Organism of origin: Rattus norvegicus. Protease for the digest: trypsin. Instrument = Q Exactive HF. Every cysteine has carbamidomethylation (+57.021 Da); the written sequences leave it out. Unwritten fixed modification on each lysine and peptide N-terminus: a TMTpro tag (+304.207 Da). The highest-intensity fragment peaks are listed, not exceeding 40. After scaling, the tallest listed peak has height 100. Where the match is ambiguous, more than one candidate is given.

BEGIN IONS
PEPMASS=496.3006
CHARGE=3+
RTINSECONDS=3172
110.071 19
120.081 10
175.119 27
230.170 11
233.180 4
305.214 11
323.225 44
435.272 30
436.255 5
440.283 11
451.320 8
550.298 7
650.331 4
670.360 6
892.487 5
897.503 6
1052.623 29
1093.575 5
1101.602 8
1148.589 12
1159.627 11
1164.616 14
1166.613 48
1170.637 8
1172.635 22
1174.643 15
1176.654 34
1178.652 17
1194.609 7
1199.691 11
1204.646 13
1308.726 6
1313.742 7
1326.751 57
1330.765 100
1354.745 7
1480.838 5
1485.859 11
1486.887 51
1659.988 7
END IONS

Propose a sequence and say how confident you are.
AKEDFLR
Estimated probability: 95%
Other contenders: EAKDFLR 5%
More than one sequence is compatible with the scan.

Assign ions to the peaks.
| m/z | ion |
|---|---|
| 1486.887 | prec |
| 435.272 | y3 |
| 1052.623 | b4 |
| 175.119 | y1 |
| 1199.691 | b5 |
| 305.214 | tag ion |
| 120.081 | imm. F |
| 550.298 | y4 |

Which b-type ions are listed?
b4 and b5.

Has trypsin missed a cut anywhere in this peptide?
1, namely after K2.

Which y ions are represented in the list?
y1, y3 and y4.

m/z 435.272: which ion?
That peak, m/z 435.272, is y3: the last 3 residues (FLR), charge 1+.